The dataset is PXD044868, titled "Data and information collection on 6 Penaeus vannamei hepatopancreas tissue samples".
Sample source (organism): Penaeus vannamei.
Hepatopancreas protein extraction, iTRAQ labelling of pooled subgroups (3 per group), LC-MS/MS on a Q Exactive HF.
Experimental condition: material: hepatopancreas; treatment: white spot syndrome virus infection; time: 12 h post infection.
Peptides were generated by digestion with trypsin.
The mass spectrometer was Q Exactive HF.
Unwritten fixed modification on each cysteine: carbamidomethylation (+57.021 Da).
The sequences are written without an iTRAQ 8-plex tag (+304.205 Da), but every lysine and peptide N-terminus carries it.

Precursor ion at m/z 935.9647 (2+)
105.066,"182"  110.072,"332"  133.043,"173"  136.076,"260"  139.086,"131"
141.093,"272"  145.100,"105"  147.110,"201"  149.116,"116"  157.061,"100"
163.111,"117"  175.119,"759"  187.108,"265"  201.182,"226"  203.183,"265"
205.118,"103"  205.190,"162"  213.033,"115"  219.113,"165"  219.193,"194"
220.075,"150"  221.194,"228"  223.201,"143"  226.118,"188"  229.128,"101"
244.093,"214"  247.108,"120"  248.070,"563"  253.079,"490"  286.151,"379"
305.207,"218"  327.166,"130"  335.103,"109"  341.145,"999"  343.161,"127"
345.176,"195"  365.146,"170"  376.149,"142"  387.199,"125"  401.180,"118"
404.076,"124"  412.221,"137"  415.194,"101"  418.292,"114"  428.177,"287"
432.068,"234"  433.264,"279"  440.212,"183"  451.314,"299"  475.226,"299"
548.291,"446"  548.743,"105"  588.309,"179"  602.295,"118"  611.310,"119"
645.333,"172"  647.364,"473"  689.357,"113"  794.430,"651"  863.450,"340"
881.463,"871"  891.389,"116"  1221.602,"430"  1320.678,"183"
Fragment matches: 205.118 is y2, 365.146 is y3, 433.264 is b1, 548.291 is b2, 647.364 is b3, 794.430 is b4, 881.463 is b5, 1221.602 is b8, 1320.678 is b9, 187.108 is y2-H2O, 863.450 is b5-H2O, 335.103 is int. SCS, 341.145 is int. PQD, 343.161 is int. QDV, 428.177 is int. SPQD, 440.212 is int. PQDV, 133.043 is immonium C(cam)
Call: QDVFSPQDVVSCSV (near certain, 99%)
Mods: only the fixed ones
Molecular formula: C73[13C]7H127N20[15N]O28S
Calculated mass: 1869.9085 Da
Mass error: +3.4 ppm
Share of listed intensity explained: 39%
Protein's organism: Penaeus vannamei
Precursor neutral mass: 1869.915 Da